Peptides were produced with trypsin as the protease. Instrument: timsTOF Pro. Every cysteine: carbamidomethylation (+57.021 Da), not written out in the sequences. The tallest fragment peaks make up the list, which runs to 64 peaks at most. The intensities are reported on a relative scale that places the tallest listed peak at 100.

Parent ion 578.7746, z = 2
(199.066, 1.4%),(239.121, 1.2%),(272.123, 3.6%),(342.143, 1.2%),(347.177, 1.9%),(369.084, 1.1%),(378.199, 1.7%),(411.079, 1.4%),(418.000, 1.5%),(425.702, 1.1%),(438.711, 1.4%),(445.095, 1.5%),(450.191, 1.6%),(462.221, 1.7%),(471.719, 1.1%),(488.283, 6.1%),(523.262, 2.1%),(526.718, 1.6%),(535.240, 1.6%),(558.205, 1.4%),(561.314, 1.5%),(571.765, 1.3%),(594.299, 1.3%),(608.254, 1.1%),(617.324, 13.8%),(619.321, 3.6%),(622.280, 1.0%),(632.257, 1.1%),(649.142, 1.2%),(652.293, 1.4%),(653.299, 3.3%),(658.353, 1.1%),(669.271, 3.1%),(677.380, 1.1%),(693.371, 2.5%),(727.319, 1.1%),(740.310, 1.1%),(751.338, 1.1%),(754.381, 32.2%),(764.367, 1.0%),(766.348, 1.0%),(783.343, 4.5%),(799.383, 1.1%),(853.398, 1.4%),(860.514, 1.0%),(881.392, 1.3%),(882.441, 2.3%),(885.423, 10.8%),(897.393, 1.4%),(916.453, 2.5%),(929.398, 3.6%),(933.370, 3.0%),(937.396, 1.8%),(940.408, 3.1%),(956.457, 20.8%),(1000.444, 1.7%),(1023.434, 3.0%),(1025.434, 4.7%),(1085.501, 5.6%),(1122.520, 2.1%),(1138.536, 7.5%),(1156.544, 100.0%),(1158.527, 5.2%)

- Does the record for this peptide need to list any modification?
  None.

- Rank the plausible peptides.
  AEAMHEAIER
P(correct): 0.99

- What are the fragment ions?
  488.283 = y4; 617.324 = y5; 754.381 = y6; 885.423 = y7; 956.457 = y8; 1085.501 = y9; 272.123 = b3; 669.271 = b6; 740.310 = b7; 853.398 = b8; 1156.544 = prec

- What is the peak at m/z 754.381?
  The identity of the m/z 754.381 peak is y6: the last 6 residues (HEAIER), charge 1+.

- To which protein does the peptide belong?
  Pyruvate dehydrogenase E1 component subunit alpha (pdhA, A0A1M5GET3), residues 216 to 225.

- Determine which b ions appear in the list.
  b3, b6, b7 and b8.